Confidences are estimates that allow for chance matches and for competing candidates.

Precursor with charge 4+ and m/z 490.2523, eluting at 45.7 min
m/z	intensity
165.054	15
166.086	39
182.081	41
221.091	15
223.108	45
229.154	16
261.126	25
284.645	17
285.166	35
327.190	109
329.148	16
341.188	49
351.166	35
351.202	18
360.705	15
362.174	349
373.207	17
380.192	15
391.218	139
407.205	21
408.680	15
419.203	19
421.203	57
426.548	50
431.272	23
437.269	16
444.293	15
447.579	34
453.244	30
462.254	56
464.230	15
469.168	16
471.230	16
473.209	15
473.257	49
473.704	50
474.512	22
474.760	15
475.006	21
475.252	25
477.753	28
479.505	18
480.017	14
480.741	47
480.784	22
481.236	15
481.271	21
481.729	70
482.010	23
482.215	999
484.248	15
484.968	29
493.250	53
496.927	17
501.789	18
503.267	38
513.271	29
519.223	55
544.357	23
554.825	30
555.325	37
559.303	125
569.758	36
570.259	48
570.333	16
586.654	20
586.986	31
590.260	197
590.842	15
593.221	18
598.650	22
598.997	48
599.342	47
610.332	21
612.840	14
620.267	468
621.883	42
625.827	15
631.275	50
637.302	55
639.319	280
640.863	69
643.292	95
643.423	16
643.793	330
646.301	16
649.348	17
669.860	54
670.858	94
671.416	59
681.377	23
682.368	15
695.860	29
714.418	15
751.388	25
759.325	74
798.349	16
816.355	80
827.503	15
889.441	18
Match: GAREGPLC[+57.0215]DEPIRNVKF 0.90
Mods: carbamidomethylation on C8 | Molecular formula: C84H136N26O26S | Precursor error: -2.0 ppm | Share of listed intensity explained: 13% | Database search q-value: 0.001 | Observed mass: 1956.980 Da | Stretches of unproven order: G1-R3, E4-G5, P11-K16
Ion assignments: 166.086 y_1, 284.645 b_6^2, 285.166 b_3, 341.188 b_7^2, 373.207 y_9^3, 421.203 b_8^2, 426.548 y_10^3, 437.269 y_7^2, 471.230 b_5, 501.789 y_8^2, 559.303 y_9^2, 639.319 y_10^2, 695.860 y_11^2

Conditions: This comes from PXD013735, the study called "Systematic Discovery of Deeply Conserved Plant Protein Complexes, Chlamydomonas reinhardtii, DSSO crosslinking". The biological material was derived from Chlamydomonas reinhardtii. Conditions of this sample: run type: fraction series; strain: UTEX 90; material: whole-cell native extract; treatment: DSSO crosslinking (0.5 mM, 1 hour); extract: size exclusion chromatography fraction of native extract; fraction: SEC fraction 6. Proteins were subjected to digestion with chymotrypsin. Instrument and fragmentation method: Orbitrap Fusion Lumos, CID.